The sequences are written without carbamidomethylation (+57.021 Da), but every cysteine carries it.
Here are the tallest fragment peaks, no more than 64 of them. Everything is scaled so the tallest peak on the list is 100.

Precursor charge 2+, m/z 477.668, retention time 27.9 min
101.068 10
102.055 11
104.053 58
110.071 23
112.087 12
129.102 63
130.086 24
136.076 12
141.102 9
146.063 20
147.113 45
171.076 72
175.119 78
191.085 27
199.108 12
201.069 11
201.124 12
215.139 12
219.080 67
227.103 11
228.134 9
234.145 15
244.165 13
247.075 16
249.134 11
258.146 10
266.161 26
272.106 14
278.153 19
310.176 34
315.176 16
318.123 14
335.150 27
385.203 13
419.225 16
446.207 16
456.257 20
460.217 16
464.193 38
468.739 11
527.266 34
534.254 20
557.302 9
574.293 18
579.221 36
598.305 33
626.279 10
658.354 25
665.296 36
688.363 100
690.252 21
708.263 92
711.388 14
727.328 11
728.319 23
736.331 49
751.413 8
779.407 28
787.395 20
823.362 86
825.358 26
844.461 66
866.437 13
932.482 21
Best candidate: DMEDECR
Match probability: 0.99
Modifications: only the fixed ones
Chemical formula: C34H55N11O17S2
Calculated monoisotopic mass: 953.3219 Da
Explained intensity: 27%
Bonds covered: 5 of 6
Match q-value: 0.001
Precursor neutral mass: 953.321 Da
Order taken from the database: D1-M2
Fragment annotation: 102.055 is imm. E, 104.053 is imm. M, 112.087 is imm. R-NH3, 175.119 is y1, 219.080 is a2, 247.075 is b2, 318.123 is y2-NH3, 335.150 is y2, 464.193 is y3, 579.221 is y4, 690.252 is y5-H2O, 708.263 is y5
Another precursor seems to contribute: MSAMDNASK (2+, m/z 477.70): 147.113 is y1, 234.145 is y2, 419.225 is y4, 534.254 is y5, 665.296 is y6, 736.331 is y7, 823.362 is y8

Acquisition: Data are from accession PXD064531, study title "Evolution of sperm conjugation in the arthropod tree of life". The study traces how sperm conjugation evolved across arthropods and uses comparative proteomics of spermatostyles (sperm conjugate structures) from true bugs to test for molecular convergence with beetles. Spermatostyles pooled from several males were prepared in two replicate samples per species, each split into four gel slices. Recorded for this sample: organism: Cuerna striata; material: spermatostyles (pooled from several males); extract: SDS-PAGE gel slice, in-gel tryptic digest; fraction: gel slice 4. The peptides come from proteins digested with trypsin. Mass spectrometer: Orbitrap Fusion Lumos.